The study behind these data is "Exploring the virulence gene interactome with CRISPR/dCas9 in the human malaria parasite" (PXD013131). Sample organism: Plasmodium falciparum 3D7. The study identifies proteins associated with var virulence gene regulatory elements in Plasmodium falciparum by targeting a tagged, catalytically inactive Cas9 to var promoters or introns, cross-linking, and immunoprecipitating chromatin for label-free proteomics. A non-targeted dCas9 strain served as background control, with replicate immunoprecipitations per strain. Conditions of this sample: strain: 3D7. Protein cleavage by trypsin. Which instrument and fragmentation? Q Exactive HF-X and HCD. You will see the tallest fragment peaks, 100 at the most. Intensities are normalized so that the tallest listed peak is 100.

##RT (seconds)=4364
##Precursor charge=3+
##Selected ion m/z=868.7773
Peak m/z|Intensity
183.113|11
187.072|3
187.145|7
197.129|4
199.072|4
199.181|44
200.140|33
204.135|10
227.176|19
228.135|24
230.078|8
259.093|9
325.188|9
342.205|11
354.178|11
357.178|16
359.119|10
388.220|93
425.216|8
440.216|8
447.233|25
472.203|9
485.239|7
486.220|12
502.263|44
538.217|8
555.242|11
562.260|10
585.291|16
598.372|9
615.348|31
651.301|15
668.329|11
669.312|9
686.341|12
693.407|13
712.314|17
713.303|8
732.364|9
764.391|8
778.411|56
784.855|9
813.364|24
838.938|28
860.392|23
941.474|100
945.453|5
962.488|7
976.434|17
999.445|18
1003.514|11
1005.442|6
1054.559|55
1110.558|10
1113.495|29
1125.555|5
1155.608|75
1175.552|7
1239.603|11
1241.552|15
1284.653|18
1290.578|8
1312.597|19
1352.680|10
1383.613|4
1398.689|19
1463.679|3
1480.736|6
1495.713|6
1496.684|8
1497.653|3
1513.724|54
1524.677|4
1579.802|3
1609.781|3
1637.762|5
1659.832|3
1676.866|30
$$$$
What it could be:
1. NLEEISEIPVQLETSNDGIGYRK (firm, 99%)
Theoretical neutral mass: 2603.3079 Da
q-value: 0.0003
Protein: High molecular weight rhoptry protein 3 (RhopH3, Q8I395)
Residues: 697-719
Stretches of unproven order: N1-L2, E7-I8, T14-D17, G18-K23
Fragment matches: 200.140 = a2, 228.135 = b2, 357.178 = b3, 486.220 = b4, 668.329 = b6-H2O, 669.312 = b6-NH3, 686.341 = b6, 693.407 = y6, 732.364 = y13-NH3(2+), 838.938 = y15(2+), 1003.514 = y18(2+), 1110.558 = y10, 1239.603 = y11, 1352.680 = y12, 1480.736 = y13, 1579.802 = y14, 1659.832 = y15-NH3, 1676.866 = y15